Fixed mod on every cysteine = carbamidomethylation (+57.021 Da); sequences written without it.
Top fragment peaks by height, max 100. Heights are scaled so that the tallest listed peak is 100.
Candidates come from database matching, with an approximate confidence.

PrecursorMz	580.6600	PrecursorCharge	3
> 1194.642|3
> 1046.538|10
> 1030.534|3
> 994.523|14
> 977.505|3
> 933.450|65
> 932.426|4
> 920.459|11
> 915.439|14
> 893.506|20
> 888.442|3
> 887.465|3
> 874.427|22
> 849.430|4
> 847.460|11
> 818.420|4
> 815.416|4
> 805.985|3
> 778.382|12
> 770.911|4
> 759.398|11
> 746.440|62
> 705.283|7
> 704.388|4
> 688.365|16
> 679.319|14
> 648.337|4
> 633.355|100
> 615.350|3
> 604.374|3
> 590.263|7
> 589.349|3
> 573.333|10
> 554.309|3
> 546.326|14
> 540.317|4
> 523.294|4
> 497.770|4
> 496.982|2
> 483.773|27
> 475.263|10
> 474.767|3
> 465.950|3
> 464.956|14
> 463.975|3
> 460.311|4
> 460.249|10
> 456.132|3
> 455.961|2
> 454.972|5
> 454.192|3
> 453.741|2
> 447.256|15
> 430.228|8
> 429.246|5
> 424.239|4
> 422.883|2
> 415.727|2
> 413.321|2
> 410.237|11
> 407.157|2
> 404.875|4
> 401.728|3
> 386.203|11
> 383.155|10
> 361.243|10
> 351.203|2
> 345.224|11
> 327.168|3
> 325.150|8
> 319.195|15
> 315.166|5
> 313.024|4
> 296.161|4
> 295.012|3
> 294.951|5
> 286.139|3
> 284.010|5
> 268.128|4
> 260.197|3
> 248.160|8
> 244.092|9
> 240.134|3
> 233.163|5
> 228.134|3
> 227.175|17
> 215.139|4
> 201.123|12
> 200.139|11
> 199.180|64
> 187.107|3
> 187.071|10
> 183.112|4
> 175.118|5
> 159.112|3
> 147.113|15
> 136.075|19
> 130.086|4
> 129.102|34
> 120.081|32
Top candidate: AKKIYNEFISVQATK
Estimated confidence: 0.99
Mods: none
Calculated mass: 1738.9618 Da
Error: -2.1 ppm
Intensity explained: 44%
Backbone bonds with an ion: 10 of 14
Identified fragments:
m/z 120.081: immonium F
m/z 129.102: y1-H2O
m/z 130.086: y1-NH3
m/z 136.075: immonium Y
m/z 147.113: y1
m/z 183.112: b2-NH3
m/z 200.139: b2
m/z 248.160: y2
m/z 315.166: internal SVQ
m/z 319.195: y3
m/z 351.203: b6-NH3++
m/z 386.203: internal SVQA
m/z 407.157: internal YNE
m/z 415.727: b7-NH3++
m/z 424.239: b7++
m/z 429.246: y4-H2O
m/z 430.228: y4-NH3
m/z 447.256: y4
m/z 497.770: b8++
m/z 546.326: y5
m/z 554.309: b9++
m/z 604.374: b5
m/z 615.350: y6-H2O
m/z 633.355: y6
m/z 746.440: y7
m/z 770.911: y13++
m/z 847.460: b7
m/z 893.506: y8
m/z 977.505: b8-NH3
m/z 994.523: b8
m/z 1194.642: b10

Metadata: Sample source (organism): Homo sapiens. Cleavage enzyme: trypsin. These are HCD spectra.